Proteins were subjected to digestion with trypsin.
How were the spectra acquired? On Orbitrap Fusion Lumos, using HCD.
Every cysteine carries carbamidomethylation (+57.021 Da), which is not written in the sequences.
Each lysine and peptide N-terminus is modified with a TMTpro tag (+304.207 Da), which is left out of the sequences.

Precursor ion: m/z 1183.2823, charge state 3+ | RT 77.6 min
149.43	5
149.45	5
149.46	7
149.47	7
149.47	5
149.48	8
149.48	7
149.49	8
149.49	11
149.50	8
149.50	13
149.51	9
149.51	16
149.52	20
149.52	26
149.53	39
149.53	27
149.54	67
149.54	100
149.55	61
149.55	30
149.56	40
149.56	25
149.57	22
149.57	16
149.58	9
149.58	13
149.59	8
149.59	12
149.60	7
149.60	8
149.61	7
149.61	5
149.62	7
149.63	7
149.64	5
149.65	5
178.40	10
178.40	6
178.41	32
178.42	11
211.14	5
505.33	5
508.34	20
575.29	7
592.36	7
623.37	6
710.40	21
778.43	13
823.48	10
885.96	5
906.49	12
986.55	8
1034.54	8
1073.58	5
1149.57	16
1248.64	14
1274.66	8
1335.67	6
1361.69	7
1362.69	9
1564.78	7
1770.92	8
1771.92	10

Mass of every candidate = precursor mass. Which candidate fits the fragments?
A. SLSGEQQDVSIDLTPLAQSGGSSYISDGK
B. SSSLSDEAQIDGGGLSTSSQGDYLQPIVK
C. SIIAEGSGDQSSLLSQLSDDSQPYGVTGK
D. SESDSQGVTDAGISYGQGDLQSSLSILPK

Which one? A, SLSGEQQDVSIDLTPLAQSGGSSYISDGK.

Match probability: 99%
Assigned peaks: {"y(2)": 508.34, "y(3)": 623.37, "y(4)": 710.40, "y(5)": 823.48, "y(6)": 986.55, "y(7)": 1073.58, "y(10)": 1274.66, "y(11)": 1361.69, "y(15)": 1770.92, "y(15) 2+": 885.96, "b(2)": 505.33, "b(3)": 592.36, "b(5)": 778.43, "b(6)": 906.49, "b(7)": 1034.54, "b(8)": 1149.57, "b(9)": 1248.64, "b(10)": 1335.67, "y(11) isotope": 1362.69, "y(15) isotope": 1771.92}